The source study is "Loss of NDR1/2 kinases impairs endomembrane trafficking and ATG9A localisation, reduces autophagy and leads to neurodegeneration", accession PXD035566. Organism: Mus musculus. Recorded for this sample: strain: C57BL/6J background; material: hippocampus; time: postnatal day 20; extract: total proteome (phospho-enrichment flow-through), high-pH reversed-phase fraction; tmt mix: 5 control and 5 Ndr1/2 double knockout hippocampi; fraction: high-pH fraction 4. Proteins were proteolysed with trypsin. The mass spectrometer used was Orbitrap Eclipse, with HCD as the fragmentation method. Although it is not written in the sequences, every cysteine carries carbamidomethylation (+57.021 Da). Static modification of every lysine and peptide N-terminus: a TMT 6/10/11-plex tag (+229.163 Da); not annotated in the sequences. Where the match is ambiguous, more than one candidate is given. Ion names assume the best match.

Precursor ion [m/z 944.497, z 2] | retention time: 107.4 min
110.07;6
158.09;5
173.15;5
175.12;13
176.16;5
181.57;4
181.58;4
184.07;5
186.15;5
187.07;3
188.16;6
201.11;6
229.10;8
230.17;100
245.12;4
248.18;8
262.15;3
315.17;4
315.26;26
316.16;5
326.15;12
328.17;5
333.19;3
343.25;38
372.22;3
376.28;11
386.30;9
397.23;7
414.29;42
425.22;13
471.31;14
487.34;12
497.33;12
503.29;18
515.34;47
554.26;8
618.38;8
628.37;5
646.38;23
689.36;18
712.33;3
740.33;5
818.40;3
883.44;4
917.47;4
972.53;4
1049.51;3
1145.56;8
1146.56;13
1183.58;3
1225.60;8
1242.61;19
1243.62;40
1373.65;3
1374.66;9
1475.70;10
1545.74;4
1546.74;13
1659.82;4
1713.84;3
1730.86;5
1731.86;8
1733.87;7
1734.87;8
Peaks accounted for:
175.12	y1
262.15	y2
333.19	y3
503.29	y5
689.36	y7
818.40	y8
917.47	y9
1145.56	y11
1242.61	y12
1373.65	y13
1545.74	y15
343.25	b1
414.29	b2
515.34	b3
646.38	b4
158.09	y1-NH3
245.12	y2-NH3
316.16	y3-NH3
1225.60	y12-NH3
497.33	b3-H2O
628.37	b4-H2O
315.26	a1
386.30	a2
487.34	a3
618.38	a4
187.07	int. EG
201.11	int. MP-CO
229.10	int. MP
326.15	int. MPP
328.17	int. PMV
425.22	int. PPMV
554.26	int. PPMVE
230.17	tag ion
Sequences that fit:
1) LATMPPMVEGEGLASR, 99%
Modified residues: only the fixed ones
Elemental formula: C78[13C]4H139N20[15N]O25S2
Calculated mass: 1886.9797 Da
Share of listed intensity explained: 68%
Source protein: Ankyrin-2 (Ank2, Q8C8R3)
Location: 1014-1029
Observed mass: 1886.979 Da
Order not fixed by the main ion series: P6-M7, G10-E11, G12-L13